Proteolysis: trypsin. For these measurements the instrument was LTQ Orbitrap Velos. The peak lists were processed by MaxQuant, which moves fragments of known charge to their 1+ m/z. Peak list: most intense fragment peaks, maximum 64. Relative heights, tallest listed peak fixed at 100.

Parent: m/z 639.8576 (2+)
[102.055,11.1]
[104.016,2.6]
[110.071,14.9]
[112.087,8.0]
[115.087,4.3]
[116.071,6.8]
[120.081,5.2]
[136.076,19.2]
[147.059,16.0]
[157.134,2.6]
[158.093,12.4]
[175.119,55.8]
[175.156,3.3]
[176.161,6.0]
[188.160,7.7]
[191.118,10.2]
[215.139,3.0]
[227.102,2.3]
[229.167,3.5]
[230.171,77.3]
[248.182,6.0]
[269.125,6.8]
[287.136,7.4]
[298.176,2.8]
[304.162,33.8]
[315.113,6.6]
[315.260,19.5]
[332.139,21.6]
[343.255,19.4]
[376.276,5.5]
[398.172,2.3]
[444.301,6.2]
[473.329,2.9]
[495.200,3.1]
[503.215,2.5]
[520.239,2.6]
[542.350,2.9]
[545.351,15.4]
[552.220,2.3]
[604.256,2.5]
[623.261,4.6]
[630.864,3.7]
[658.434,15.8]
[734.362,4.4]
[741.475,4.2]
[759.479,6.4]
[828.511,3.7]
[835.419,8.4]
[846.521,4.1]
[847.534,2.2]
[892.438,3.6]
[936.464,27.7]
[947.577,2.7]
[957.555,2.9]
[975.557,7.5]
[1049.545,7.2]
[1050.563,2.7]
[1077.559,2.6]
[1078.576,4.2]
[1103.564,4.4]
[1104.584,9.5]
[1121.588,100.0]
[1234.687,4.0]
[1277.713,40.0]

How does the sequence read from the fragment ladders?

The uncharged mass of the precursor at m/z 639.8576 (2+) is 1277.701 Da.

y series (read from the C-terminus; start 19.018, water plus a proton):
y1 175.119: +156.101 = R
y2 304.162: +129.043 = E
y4 520.239: +216.077 = maybe D + T, or E + S; order not shown
y6 734.362: +214.123 = maybe L/I + T; order not shown
y7 835.419: +101.057 = T
y8 936.464: +101.045 = T
Remaining mass between the last y ion and MH+: 342.24 = L/I with the terminal +229.16

b series, N-terminal residue first, counted from a proton (1.007):
b1 343.255: +342.248 = L/I with the terminal +229.16
b2 444.301: +101.046 = T
b3 545.351: +101.050 = T
b4 658.434: +113.083 = L/I
b5 759.479: +101.045 = T
b6 846.521: +87.042 = S
b7 975.557: +129.036 = E
b8 1104.584: +129.027 = E
Remaining mass between the last b ion and MH+ - H2O: 156.11 = R

The sequence assigned to this spectrum is [TMT6plex]-ITTLTSEER, and its computed mass is 1277.703 Da. The masses do not tell L from I, so that choice is not read from the ladders.

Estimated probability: 99%
Labelled peaks: 175.12 [y1], 304.16 [y2], 520.24 [y4], 734.36 [y6], 835.42 [y7], 936.46 [y8], 343.26 [b1], 444.30 [b2], 545.35 [b3], 658.43 [b4], 759.48 [b5], 846.52 [b6], 975.56 [b7], 1104.58 [b8], 158.09 [y1-17], 287.14 [y2-17], 503.22 [y4-17], 604.26 [y5-17], 741.48 [b5-18], 828.51 [b6-18], 957.56 [b7-18], 315.26 [a1], 630.86 [p-18^2], 102.06 [Imm-E], 112.09 [Imm-R-17], 230.17 [whole tag]